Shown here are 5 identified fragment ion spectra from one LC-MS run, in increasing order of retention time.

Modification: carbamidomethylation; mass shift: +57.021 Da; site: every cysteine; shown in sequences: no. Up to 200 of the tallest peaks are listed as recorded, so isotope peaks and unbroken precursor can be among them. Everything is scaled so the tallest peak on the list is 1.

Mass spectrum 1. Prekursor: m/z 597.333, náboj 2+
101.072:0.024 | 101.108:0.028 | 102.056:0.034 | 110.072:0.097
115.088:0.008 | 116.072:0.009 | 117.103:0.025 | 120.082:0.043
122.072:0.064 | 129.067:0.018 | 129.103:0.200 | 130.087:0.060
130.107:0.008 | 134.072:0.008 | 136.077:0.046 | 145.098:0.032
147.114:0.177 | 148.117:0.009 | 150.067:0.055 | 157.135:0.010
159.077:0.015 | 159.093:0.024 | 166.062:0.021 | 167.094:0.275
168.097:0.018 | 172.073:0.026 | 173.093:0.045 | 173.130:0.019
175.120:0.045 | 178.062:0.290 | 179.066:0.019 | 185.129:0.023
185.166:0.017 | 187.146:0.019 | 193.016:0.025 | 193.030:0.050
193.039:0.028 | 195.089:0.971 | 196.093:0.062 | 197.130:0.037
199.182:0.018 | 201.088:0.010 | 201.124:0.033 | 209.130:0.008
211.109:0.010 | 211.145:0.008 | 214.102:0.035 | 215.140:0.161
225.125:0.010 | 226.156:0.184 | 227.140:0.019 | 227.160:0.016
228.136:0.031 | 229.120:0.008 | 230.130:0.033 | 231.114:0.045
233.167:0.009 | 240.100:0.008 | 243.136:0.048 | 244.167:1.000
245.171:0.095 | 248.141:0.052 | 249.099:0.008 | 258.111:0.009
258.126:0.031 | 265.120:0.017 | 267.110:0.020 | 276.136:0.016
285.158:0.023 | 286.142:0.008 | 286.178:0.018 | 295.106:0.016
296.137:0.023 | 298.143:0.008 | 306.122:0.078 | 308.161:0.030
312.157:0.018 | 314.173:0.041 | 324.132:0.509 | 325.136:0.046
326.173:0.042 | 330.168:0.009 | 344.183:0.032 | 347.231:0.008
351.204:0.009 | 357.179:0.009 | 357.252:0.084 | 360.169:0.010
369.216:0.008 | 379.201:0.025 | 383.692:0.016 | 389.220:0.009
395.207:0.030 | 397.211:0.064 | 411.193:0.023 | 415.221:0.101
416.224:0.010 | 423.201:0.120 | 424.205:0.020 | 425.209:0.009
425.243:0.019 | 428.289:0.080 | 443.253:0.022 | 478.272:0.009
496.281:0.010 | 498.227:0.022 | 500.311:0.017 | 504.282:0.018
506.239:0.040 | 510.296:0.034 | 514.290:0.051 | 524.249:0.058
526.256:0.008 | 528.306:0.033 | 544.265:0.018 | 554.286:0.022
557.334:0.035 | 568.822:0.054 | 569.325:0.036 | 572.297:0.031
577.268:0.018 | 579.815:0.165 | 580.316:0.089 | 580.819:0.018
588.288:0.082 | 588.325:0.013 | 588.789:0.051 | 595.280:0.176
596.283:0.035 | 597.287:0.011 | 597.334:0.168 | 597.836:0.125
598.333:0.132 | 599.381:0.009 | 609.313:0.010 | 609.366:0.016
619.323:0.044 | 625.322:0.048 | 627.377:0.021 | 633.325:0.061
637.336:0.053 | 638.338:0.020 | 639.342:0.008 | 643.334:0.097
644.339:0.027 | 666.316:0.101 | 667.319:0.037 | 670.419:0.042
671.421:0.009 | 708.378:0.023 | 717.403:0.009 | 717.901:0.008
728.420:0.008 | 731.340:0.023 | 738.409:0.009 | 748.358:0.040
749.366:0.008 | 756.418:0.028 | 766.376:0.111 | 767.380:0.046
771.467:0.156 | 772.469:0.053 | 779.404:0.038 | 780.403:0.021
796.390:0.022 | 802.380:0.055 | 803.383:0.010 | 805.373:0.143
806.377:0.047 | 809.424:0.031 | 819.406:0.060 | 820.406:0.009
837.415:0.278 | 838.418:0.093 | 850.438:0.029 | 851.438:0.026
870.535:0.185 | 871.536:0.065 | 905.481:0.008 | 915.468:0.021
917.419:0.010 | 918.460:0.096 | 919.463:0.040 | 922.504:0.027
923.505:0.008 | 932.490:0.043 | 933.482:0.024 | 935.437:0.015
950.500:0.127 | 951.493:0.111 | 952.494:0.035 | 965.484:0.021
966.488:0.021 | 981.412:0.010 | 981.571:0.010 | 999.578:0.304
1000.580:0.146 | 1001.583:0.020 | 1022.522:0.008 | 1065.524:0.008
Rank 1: GHEVTLEALPK
Chance of being right: 99%
Modified residues: none
Theoretical neutral mass: 1192.6452 Da
Matched intensity: 67%
Species: Homo sapiens
Measured neutral mass: 1192.651 Da
Ions assigned:
y_1 147.114
y_2 244.167
y_3 357.252
y_4 428.289
y_5 557.334
y_6 670.419
y_7 771.467
y_8 870.535
y_9 999.578
y_10++ 568.822
b_2 195.089
b_3 324.132
b_4 423.201
b_5 524.249
b_6 637.336
b_7 766.376
b_7++ 383.692
b_8 837.415
b_9 950.500
y_1-H2O 129.103
y_1-NH3 130.087
y_2-H2O 226.156
y_2-NH3 227.140
y_9-H2O 981.571
b_3-H2O 306.122
b_5-H2O 506.239
b_6-H2O 619.323
b_8-H2O 819.406
b_9-H2O 932.490
a_2 167.094
a_3 296.137
a_4 395.207
a_8 809.424
a_9 922.504
p-H2O++ 588.325
p++ 597.334
int AL-CO 157.135
int EA-CO 173.093
int VT-CO 173.130
int AL 185.129
int TL-CO 187.146
int TL-H2O 197.130
int EA 201.088
int VT 201.124
int EV-H2O 211.109
int LP 211.145
int TL 215.140
int LE-H2O 225.125
int EV 229.120
int LE 243.136
int HE-H2O 249.099
int HE 267.110
int EVT-H2O 312.157
int LEA 314.173
int TLE-H2O 326.173
int EVT 330.168
int TLE 344.183
int TLEA 415.221
int EVTL 443.253
imm K 101.108
imm E 102.056
imm H 110.072
y_1-H2O 13C 130.107
y_1 13C 148.117
a_2 13C 168.097
b_2 13C 196.093
y_2-H2O 13C 227.160
y_2 13C 245.171
b_3 13C 325.136
int TLEA 13C 416.224
b_4 13C 424.205
b_4 13C2 425.209
y_10++ 13C 569.325
p++ 13C 597.836
p++ 13C2 598.333
b_6 13C 638.338
b_6 13C2 639.342
y_6 13C 671.421
b_7 13C 767.380
y_7 13C 772.469
b_8-H2O 13C 820.406
b_8 13C 838.418
y_8 13C 871.536
a_9 13C 923.505
y_9 13C 1000.580
y_9 13C2 1001.583
Probable second peptide in the scan: VQEQVMMTVK, charge 2, m/z 596.81; its peaks: b_2 228.136, y_3 347.231, b_3 357.179, y_4 478.272, y_5 609.313, y_6 708.378, y_8 965.484

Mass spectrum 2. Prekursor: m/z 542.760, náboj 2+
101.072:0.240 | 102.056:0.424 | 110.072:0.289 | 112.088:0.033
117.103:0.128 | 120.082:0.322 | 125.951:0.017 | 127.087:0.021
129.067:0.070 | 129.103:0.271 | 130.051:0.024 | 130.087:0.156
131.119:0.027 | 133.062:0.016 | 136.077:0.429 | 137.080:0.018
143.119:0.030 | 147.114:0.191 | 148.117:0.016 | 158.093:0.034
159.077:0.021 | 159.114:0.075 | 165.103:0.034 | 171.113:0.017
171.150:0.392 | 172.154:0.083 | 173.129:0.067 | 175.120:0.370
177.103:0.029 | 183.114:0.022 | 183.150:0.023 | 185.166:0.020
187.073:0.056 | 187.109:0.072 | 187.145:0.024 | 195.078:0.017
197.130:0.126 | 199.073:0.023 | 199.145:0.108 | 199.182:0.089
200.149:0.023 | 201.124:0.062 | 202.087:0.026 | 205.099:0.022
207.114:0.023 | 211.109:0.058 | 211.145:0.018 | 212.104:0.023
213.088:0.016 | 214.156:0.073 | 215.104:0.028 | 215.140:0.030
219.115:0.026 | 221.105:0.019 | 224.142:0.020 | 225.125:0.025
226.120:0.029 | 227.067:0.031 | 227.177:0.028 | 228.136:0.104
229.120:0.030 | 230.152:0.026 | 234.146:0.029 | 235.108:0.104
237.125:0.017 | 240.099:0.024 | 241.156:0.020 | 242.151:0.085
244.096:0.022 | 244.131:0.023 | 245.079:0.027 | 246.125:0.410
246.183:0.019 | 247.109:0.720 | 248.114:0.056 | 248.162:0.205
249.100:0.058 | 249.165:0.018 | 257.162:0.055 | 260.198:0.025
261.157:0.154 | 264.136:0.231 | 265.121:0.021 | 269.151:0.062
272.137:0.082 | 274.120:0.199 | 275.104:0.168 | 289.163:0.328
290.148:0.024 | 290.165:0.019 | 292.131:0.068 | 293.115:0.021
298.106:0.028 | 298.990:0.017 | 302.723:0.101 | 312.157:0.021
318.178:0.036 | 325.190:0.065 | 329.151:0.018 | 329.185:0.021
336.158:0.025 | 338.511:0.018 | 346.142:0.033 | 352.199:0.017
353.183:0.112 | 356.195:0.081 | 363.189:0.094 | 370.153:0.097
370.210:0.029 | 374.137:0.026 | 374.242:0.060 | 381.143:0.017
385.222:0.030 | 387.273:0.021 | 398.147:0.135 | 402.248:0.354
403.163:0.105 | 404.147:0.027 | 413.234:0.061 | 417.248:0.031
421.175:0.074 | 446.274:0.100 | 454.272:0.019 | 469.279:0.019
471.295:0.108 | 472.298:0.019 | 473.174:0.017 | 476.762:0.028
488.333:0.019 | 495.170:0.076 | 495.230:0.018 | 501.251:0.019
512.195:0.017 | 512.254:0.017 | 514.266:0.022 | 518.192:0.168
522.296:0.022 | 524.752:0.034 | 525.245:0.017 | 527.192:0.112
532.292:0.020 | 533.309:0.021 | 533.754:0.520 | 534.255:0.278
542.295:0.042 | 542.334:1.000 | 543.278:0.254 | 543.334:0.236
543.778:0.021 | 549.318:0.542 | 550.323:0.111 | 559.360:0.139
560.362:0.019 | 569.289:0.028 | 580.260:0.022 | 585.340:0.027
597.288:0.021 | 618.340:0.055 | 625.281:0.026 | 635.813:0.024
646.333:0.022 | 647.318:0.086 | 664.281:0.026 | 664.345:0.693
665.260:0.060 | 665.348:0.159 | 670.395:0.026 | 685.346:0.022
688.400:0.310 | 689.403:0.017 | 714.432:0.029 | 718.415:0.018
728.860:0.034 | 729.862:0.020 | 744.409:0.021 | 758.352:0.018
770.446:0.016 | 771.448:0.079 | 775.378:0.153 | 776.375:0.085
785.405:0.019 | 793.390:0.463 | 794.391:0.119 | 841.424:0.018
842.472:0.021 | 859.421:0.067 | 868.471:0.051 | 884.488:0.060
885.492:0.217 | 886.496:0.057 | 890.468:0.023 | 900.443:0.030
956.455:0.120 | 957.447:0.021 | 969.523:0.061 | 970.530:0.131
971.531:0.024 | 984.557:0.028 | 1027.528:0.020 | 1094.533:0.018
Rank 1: QYEN[+0.9840]FINR
Chance of being right: 99%
Modified residues: deamidation on N4
Theoretical neutral mass: 1083.4985 Da
Matched intensity: 41%
Species: Homo sapiens
Measured neutral mass: 1083.505 Da
Ions assigned:
y_1 175.120
y_2 289.163
y_3 402.248
y_4 549.318
y_5 664.345
y_6 793.390
y_7 956.455
b_2 292.131
b_3 421.175
y_1-NH3 158.093
y_2-NH3 272.137
y_3-NH3 385.222
y_4-NH3 532.292
y_5-NH3 647.318
y_6-H2O 775.378
b_2-H2O 274.120
b_2-NH3 275.104
b_3-H2O 403.163
b_3-NH3 404.147
b_4-H2O 518.192
b_5-H2O 665.260
a_1 101.072
a_2 264.136
p-H2O++ 533.754
int EN[+0.9840]-H2O 227.067
int IN 228.136
int EN[+0.9840] 245.079
int YE-CO 265.121
int YE 293.115
imm E 102.056
imm R-NH3 112.088
imm F 120.082
imm Y 136.077
imm Y 13C 137.080
y_2 13C 290.165
p-H2O++ 13C 534.255
y_4 13C 550.323
y_5 13C 665.348
y_6-H2O 13C 776.375
y_6 13C 794.391

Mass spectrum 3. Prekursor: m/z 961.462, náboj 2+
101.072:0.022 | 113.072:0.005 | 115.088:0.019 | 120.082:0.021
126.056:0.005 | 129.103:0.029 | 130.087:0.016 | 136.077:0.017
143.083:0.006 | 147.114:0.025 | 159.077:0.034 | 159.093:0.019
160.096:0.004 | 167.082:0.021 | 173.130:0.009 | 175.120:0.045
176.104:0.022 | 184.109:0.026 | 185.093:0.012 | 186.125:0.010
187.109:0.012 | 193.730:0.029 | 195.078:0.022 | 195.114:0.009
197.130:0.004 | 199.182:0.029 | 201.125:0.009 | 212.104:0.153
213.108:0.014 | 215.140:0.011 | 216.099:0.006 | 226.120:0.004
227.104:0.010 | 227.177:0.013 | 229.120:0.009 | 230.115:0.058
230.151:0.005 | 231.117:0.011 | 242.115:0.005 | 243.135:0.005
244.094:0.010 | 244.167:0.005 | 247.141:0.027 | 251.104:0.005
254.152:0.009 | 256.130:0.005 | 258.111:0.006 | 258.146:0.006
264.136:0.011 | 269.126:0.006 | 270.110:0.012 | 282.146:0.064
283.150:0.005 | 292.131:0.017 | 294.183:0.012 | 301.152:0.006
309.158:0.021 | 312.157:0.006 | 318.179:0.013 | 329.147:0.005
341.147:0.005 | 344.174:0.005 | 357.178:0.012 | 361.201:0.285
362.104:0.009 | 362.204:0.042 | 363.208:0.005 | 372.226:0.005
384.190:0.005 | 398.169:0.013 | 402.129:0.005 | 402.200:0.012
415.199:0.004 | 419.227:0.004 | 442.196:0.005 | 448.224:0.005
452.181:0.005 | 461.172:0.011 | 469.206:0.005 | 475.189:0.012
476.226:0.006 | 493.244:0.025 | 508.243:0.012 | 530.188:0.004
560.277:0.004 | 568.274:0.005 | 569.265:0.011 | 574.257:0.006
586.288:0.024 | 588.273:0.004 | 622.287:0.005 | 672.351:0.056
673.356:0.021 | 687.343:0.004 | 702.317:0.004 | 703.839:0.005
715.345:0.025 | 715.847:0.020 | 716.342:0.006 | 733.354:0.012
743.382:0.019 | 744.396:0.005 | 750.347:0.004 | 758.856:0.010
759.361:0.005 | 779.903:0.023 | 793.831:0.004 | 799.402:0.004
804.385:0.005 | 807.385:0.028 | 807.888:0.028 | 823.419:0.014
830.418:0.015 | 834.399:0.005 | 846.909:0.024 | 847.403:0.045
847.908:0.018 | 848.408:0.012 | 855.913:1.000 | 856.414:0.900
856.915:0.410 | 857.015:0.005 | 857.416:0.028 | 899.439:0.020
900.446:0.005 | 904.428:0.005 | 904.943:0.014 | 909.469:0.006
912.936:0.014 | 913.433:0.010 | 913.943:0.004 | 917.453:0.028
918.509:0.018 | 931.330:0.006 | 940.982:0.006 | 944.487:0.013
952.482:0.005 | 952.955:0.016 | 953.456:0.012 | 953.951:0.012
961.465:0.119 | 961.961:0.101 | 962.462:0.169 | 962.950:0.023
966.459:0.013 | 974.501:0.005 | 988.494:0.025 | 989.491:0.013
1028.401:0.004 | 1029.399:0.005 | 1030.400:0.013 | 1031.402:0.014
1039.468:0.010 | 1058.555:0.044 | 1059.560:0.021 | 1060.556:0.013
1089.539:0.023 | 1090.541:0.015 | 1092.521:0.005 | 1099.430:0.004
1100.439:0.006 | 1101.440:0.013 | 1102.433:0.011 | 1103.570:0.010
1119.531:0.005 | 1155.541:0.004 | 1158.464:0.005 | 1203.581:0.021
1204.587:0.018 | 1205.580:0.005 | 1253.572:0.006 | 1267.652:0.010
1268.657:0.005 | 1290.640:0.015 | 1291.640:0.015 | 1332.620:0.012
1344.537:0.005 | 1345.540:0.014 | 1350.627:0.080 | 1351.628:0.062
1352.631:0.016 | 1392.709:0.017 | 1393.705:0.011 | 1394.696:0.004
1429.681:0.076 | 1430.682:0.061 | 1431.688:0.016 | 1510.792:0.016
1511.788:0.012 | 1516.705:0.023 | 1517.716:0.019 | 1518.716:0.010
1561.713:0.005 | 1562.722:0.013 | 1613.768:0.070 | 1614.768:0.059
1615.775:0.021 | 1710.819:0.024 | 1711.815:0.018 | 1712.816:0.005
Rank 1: PNPPSPENTASSAPVDWR
Chance of being right: 99%
Modified residues: none
Theoretical neutral mass: 1920.8966 Da
Matched intensity: 77%
Species: Homo sapiens
Measured neutral mass: 1920.909 Da
Ions assigned:
y_1 175.120
y_2 361.201
y_3 476.226
y_5 672.351
y_6 743.382
y_7 830.418
y_8 917.453
y_9 988.494
y_10 1089.539
y_11 1203.581
y_12 1332.620
y_13 1429.681
y_13++ 715.345
y_14 1516.705
y_14++ 758.856
y_15 1613.768
y_15++ 807.385
y_16 1710.819
y_16++ 855.913
y_17++ 912.936
b_2 212.104
b_3 309.158
b_5 493.244
b_16 1561.713
y_2-NH3 344.174
y_8-H2O 899.439
y_14-NH3++ 750.347
y_16-H2O++ 846.909
y_16-NH3++ 847.403
y_17-NH3++ 904.428
b_2-NH3 195.078
b_3-NH3 292.131
b_7-NH3 702.317
a_2 184.109
p-NH3++ 952.955
p++ 961.465
int AS 159.077
int PS-H2O 167.082
int PS 185.093
int PP 195.114
int PV 197.130
int NT 216.099
int PE 227.104
int EN 244.094
int SAP 256.130
int PPS-H2O 264.136
int PPS 282.146
int PVD 312.157
int PEN 341.147
int PENT 442.196
int PPSPE 508.243
int PPSPEN 622.287
imm W 159.093
imm W 13C 160.096
b_2 13C 213.108
int PPS 13C 283.150
y_2 13C 362.204
y_2 13C2 363.208
y_5 13C 673.356
y_13++ 13C 715.847
y_13++ 13C2 716.342
y_14++ 13C 759.361
y_15++ 13C 807.888
y_16-NH3++ 13C 847.908
y_16-NH3++ 13C2 848.408
y_16++ 13C 856.414
y_16++ 13C2 856.915
y_16++ 13C3 857.416
y_8-H2O 13C 900.446
y_17++ 13C 913.433
p-NH3++ 13C 953.456
p-NH3++ 13C2 953.951
p++ 13C 961.961
p++ 13C2 962.462
y_9 13C 989.491
y_10 13C 1090.541
y_11 13C 1204.587
y_13 13C 1430.682
y_13 13C2 1431.688
y_14 13C 1517.716
y_14 13C2 1518.716
y_15 13C 1614.768
y_15 13C2 1615.775
y_16 13C 1711.815
y_16 13C2 1712.816

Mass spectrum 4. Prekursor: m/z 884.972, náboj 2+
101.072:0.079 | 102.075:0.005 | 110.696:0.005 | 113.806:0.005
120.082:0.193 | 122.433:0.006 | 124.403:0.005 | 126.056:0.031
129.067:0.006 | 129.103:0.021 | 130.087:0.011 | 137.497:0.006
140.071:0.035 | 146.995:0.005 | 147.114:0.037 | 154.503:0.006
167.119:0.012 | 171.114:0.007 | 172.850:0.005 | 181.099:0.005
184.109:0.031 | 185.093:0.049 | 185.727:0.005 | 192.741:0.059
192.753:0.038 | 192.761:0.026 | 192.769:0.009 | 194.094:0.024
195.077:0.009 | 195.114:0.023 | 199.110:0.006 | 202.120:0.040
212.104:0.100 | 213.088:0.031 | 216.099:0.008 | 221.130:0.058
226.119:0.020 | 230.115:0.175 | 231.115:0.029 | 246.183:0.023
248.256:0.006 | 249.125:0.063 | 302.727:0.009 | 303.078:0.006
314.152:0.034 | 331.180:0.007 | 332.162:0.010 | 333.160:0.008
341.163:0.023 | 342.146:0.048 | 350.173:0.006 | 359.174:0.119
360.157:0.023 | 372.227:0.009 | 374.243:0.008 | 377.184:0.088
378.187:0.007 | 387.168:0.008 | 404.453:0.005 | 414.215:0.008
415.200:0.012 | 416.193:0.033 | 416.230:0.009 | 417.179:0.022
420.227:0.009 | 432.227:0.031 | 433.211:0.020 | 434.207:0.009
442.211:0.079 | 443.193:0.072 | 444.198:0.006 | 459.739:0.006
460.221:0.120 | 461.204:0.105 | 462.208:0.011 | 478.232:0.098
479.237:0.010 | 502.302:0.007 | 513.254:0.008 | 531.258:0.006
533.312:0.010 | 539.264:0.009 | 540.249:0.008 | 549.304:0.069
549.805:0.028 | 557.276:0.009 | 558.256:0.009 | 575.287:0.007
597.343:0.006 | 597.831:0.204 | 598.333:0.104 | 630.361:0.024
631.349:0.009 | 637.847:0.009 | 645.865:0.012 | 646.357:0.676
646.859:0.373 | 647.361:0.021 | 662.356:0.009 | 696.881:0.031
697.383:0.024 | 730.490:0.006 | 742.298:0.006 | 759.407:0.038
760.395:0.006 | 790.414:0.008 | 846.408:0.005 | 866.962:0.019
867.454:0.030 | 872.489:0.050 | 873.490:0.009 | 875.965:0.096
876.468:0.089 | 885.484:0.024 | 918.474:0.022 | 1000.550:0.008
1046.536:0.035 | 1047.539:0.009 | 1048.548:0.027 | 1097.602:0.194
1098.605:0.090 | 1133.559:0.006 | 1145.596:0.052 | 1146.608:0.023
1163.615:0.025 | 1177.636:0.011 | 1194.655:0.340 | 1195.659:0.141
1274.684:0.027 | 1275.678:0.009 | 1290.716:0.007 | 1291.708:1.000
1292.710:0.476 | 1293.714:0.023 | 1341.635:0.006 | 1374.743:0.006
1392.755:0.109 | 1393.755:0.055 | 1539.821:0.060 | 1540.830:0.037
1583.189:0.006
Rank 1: QTFTPPPQLQ[+0.9840]QQQVK
Chance of being right: 90%
Modified residues: deamidation on Q10
Theoretical neutral mass: 1767.9155 Da
Matched intensity: 83%
Species: Homo sapiens
Measured neutral mass: 1767.929 Da
Ions assigned:
y_1 147.114
y_2 246.183
y_3 374.243
y_4 502.302
y_5 630.361
y_6 759.407
y_7 872.489
y_8 1000.550
y_9 1097.602
y_9++ 549.304
y_10 1194.655
y_10++ 597.831
y_11 1291.708
y_11++ 646.357
y_12 1392.755
y_12++ 696.881
y_13 1539.821
b_2 230.115
b_3 377.184
b_4 478.232
b_5 575.287
y_1-H2O 129.103
y_1-NH3 130.087
y_10-NH3 1177.636
y_11-NH3 1274.684
y_11-NH3++ 637.847
y_12-H2O 1374.743
b_2-H2O 212.104
b_2-NH3 213.088
b_3-H2O 359.174
b_3-NH3 360.157
b_4-H2O 460.221
b_4-NH3 461.204
b_5-H2O 557.276
b_5-NH3 558.256
a_1 101.072
a_2 202.120
p-H2O++ 875.965
int PP-CO 167.119
int TP-CO 171.114
int TP-H2O 181.099
int PP 195.114
int TP 199.110
int TF-CO 221.130
int PQ 226.119
int TF-H2O 231.115
int TF 249.125
int TFT-H2O 332.162
int TFT 350.173
int PPPQ 420.227
int PPPQL 533.312
int PPPQLQ[+0.9840] 662.356
imm F 120.082
a_1 13C 102.075
b_3 13C 378.187
b_4-NH3 13C 462.208
b_4 13C 479.237
y_9++ 13C 549.805
y_10++ 13C 598.333
y_11++ 13C 646.859
y_11++ 13C2 647.361
y_12++ 13C 697.383
y_7 13C 873.490
p-H2O++ 13C 876.468
y_9 13C 1098.605
y_10 13C 1195.659
y_11-NH3 13C 1275.678
y_11 13C 1292.710
y_11 13C2 1293.714
y_12 13C 1393.755
y_13 13C 1540.830

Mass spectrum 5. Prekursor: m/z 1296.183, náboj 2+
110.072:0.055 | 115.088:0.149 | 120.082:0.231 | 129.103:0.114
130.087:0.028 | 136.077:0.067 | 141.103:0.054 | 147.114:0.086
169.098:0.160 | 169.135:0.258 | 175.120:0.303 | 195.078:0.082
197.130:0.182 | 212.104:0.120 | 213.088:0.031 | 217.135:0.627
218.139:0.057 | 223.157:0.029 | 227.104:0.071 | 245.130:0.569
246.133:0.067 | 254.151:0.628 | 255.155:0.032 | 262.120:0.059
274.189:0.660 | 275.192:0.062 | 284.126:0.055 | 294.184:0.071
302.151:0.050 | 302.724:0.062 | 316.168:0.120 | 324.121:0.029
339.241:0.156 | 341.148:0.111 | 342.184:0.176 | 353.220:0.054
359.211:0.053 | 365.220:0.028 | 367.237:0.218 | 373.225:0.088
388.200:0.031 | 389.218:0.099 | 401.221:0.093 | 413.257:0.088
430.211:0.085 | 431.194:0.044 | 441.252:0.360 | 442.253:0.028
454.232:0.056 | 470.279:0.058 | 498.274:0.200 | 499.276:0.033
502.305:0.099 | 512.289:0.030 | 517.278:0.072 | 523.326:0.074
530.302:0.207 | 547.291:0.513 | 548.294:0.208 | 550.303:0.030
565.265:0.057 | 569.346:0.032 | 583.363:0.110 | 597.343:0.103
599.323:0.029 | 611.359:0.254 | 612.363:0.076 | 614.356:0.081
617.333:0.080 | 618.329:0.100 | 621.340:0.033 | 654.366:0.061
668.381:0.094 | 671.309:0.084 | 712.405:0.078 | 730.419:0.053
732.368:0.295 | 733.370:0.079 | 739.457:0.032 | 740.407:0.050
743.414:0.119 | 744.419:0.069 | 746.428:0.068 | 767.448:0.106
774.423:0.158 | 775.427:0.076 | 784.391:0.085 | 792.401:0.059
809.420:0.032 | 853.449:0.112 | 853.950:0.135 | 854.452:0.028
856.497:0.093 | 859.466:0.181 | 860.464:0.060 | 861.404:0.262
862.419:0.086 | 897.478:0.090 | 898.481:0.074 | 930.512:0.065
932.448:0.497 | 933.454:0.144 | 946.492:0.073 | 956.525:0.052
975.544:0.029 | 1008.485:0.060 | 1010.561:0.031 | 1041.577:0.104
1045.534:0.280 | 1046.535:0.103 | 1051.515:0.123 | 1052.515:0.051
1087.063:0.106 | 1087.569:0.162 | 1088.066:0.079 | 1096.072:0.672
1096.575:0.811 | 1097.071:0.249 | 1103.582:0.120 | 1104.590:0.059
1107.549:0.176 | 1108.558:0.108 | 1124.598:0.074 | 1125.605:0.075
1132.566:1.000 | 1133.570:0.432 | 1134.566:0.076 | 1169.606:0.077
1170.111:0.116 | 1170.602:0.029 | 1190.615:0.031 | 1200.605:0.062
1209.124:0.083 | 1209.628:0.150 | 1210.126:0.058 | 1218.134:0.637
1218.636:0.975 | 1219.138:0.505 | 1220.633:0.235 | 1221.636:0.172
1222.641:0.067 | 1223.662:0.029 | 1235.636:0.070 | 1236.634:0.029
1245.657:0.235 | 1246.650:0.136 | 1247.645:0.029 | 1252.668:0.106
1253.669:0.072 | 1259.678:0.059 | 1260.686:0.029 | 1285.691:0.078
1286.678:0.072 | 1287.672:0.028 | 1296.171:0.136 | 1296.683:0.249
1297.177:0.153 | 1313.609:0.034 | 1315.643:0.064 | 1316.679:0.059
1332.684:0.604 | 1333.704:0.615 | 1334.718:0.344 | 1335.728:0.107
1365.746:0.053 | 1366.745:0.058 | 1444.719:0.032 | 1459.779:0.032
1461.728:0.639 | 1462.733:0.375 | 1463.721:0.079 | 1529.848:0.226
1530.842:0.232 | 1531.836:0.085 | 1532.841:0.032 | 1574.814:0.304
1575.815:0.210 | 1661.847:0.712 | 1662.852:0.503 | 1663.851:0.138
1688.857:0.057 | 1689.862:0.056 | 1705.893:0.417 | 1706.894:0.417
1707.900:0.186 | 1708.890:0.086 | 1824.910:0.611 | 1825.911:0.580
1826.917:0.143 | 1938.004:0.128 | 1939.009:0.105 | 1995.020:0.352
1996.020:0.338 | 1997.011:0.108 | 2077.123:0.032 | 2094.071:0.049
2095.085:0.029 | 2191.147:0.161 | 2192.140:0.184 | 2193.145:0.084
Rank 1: GVPFPVGLYSLESISLAENTQDVR
Chance of being right: 99%
Modified residues: none
Theoretical neutral mass: 2590.3279 Da
Matched intensity: 65%
Species: Homo sapiens
Measured neutral mass: 2590.351 Da
Ions assigned:
y_1 175.120
y_2 274.189
y_3 389.218
y_4 517.278
y_5 618.329
y_6 732.368
y_7 861.404
y_8 932.448
y_9 1045.534
y_10 1132.566
y_11 1245.657
y_12 1332.684
y_13 1461.728
y_14 1574.814
y_15 1661.847
y_16 1824.910
y_17 1938.004
y_18 1995.020
y_19 2094.071
y_20 2191.147
y_20++ 1096.072
y_21++ 1169.606
y_22++ 1218.134
b_3 254.151
b_4 401.221
b_5 498.274
b_6 597.343
b_7 654.366
b_8 767.448
b_9 930.512
b_12 1259.678
y_20-H2O++ 1087.063
y_20-NH3++ 1087.569
y_22-H2O++ 1209.124
y_22-NH3++ 1209.628
a_2 129.103
a_4 373.225
a_5 470.279
a_6 569.346
a_8 739.457
int VP-CO 169.135
int VP 197.130
int PF-CO 217.135
int PF 245.130
int PFP 342.184
int PVGL 367.237
int VPFP 441.252
int PVGLY 530.302
int PFPVGL 611.359
int PVGLYS 617.333
imm F 120.082
imm Y 136.077
int PF-CO 13C 218.139
int PF 13C 246.133
b_3 13C 255.155
y_2 13C 275.192
int VPFP 13C 442.253
b_5 13C 499.276
int PFPVGL 13C 612.363
y_6 13C 733.370
y_8 13C 933.454
y_9 13C 1046.535
y_20-NH3++ 13C 1088.066
y_20++ 13C 1096.575
y_20++ 13C2 1097.071
y_10 13C 1133.570
y_10 13C2 1134.566
y_21++ 13C 1170.111
y_22-NH3++ 13C 1210.126
y_22++ 13C 1218.636
y_22++ 13C2 1219.138
y_11 13C 1246.650
y_11 13C2 1247.645
b_12 13C 1260.686
y_13 13C 1462.733
y_14 13C 1575.815
y_15 13C 1662.852
y_15 13C2 1663.851
y_16 13C 1825.911
y_16 13C2 1826.917
y_17 13C 1939.009
y_18 13C 1996.020
y_18 13C2 1997.011
y_19 13C 2095.085
y_20 13C 2192.140
y_20 13C2 2193.145

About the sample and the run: Sample from Homo sapiens. Sample conditions: material: saliva; clinical group: healthy; fraction: 2. The protease used was trypsin. For these spectra the fragmentation method was HCD.